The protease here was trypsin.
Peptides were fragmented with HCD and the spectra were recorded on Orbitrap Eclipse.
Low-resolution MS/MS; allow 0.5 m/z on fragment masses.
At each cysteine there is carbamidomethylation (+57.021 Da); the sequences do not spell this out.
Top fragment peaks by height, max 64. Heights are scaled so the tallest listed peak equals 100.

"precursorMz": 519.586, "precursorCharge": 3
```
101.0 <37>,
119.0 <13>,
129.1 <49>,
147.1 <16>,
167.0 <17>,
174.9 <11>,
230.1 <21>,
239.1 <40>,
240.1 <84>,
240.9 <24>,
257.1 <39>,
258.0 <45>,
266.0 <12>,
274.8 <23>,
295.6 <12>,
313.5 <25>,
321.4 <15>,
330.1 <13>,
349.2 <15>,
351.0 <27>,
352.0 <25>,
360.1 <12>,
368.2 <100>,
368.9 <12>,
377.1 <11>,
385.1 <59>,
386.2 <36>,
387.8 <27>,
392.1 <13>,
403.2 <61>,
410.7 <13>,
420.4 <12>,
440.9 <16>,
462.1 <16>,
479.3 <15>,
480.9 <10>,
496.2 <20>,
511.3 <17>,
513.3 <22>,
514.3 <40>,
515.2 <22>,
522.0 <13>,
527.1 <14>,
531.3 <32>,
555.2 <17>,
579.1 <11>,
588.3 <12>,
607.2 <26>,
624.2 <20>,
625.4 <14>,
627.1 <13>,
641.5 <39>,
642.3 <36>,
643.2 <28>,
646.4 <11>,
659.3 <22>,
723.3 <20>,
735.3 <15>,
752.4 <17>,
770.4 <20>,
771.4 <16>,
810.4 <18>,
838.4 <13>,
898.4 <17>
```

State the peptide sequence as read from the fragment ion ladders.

The precursor sits at m/z 519.586 with charge 3+, so the neutral mass is 1555.736 Da.

y ladder, read from the C-terminal end, beginning with water plus a proton (19.018):
y1 147.1: +128.1 = K/Q
y3 403.2: +256.1 = tentatively K/Q + K/Q
y4 531.3: +128.1 = K/Q
y5 659.3: +128.0 = K/Q
MH+ minus the last y ion: 897.4 = a stretch that the mass alone does not identify

The b series goes from the N-terminus, and its starting value is a proton (1.007):
b2 258.0: +257.0 = maybe A + W, or C(+57.02) + P, or E + K/Q, or R + T; order not shown
b? 642.3: +384.3 = a stretch that the mass alone does not identify
b? 770.4: +128.1 = K/Q
b? 898.4: +128.0 = K/Q

What the steps support is <257.0><384.3>(K/Q)(K/Q)(K/Q)(K/Q)<256.1>(K/Q); they leave the rest open.

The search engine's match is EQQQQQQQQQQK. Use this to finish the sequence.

257.0 Da is EQ, whose residues add up to 257.101.
384.3 Da is QQQ, whose residues add up to 384.176.
256.1 Da is QQ, whose residues add up to 256.117.
Whole peptide: calculated 1555.734 Da, measured 1555.736.

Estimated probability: 99%
Matched peaks: 240.1: b2-18, 403.2: y3, 385.1: y3-18, 129.1: y1-18, 258.0: b2, 257.1: y2-18, 642.3: b5, 531.3: y4, 659.3: y5, 230.1: a2, 770.4: b6, 496.2: b4-18, 624.2: b5-18, 898.4: b7, 147.1: y1